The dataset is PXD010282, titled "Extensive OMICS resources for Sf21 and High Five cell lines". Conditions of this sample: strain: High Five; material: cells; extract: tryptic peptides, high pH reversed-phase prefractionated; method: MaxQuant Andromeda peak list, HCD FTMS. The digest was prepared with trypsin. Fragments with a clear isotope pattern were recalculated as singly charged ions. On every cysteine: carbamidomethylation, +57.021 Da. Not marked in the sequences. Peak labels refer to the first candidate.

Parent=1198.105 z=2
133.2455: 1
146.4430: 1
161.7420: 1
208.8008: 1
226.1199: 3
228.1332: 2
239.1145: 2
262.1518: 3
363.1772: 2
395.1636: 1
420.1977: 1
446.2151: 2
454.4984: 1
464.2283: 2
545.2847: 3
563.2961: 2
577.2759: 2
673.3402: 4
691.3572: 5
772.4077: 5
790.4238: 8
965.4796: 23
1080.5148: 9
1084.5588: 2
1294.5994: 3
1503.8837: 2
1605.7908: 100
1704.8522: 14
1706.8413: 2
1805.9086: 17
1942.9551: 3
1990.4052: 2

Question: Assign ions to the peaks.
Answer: 226.1199 internal PQ | 228.1332 b2 | 239.1145 internal HT | 262.1518 y2 | 363.1772 internal PQH | 464.2283 internal PQHT | 563.2961 internal PQHTV | 577.2759 y4 | 673.3402 b6-H2O | 691.3572 b6 | 772.4077 b7-H2O | 790.4238 b7 | 965.4796 y8 | 1080.5148 y9 | 1084.5588 y19^2 | 1294.5994 y11 | 1605.7908 y14 | 1704.8522 y15 | 1805.9086 y16 | 1942.9551 y17

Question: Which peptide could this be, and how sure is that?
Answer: INPQHTVPTLVDDGFAIWESR (prob. 99%)

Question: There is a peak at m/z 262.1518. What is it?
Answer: m/z 262.1518 represents y2, namely the last 2 residues (SR), charge 1+.

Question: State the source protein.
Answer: Glutathione S-transferase 1-1-like isoform X1 (LOC113497009, A0A7E5VV73, Trichoplusia ni), residues 59 to 79.